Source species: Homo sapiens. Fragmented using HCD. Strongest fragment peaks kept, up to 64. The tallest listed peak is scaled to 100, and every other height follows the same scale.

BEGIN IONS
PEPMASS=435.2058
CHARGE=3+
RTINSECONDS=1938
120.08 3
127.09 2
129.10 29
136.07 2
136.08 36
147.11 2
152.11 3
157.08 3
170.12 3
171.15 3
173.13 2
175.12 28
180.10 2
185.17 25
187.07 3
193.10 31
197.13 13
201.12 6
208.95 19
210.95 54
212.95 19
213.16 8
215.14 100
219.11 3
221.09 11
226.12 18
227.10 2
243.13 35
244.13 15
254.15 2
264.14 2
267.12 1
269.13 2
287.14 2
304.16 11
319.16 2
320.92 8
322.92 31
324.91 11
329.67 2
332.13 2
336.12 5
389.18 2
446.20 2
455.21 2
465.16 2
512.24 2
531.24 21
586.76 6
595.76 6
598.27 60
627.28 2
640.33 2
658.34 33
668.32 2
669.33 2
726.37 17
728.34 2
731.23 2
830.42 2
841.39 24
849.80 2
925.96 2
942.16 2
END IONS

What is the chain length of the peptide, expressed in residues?
It has 10 residues.

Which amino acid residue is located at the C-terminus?
Arginine (R).

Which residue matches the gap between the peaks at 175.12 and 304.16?
The spacing comes out at 129.04. That corresponds to glutamate (E), residue mass 129.04.

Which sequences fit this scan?
LEGYDKYMER (99%)

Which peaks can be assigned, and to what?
{"Imm-Y": 136.08, "y1": 175.12, "int EG": 187.07, "int GY-CO": 193.10, "a2": 215.14, "int GY": 221.09, "b2": 243.13, "int DK": 244.13, "y2-NH3": 287.14, "y2": 304.16, "int GYD": 336.12, "int EGYD": 465.16, "y8++": 531.24, "y9-H2O++": 586.76, "y9++": 595.76, "y4": 598.27, "y5": 726.37, "y6": 841.39}